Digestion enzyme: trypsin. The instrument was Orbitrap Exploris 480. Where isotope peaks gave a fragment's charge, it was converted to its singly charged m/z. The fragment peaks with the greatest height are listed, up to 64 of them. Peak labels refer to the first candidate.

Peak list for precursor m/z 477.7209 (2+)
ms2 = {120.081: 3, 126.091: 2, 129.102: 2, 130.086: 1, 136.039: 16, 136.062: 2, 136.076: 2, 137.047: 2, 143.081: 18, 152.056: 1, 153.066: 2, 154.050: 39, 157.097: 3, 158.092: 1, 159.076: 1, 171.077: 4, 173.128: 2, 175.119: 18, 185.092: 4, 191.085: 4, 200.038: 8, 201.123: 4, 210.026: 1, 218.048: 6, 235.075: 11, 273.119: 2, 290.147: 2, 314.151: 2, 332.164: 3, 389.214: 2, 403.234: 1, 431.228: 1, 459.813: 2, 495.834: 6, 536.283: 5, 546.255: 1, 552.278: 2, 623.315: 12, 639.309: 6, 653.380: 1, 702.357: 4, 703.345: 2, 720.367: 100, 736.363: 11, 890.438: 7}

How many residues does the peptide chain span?
Its length is 8 residues.

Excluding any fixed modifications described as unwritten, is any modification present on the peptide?
Yes, this peptide carries oxidation on M2.

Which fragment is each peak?
175.12 y1; 290.15 y2; 389.21 y3; 536.28 y4; 623.32 y5; 720.37 y6; 235.08 b2; 158.09 y1-NH3; 273.12 y2-NH3; 702.36 y6-H2O; 703.35 y6-NH3; 171.08 b2-CH4SO; 157.10 int. PS-CO; 185.09 int. PS; 431.23 int. PSFV; 546.26 int. PSFVD; 120.08 immonium F

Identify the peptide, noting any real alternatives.
SM[+15.9949]PSFVDR
Confidence: 99%

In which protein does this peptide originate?
Ubiquitin carboxyl-terminal hydrolase 16 (USP16, Q9Y5T5), residues 350 to 357.

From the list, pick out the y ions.
y1, y2, y3, y4, y5 and y6.

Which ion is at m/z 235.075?
m/z 235.075 is due to b2, that is, the first 2 residues (SM), charge 1+.

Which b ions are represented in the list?
b2.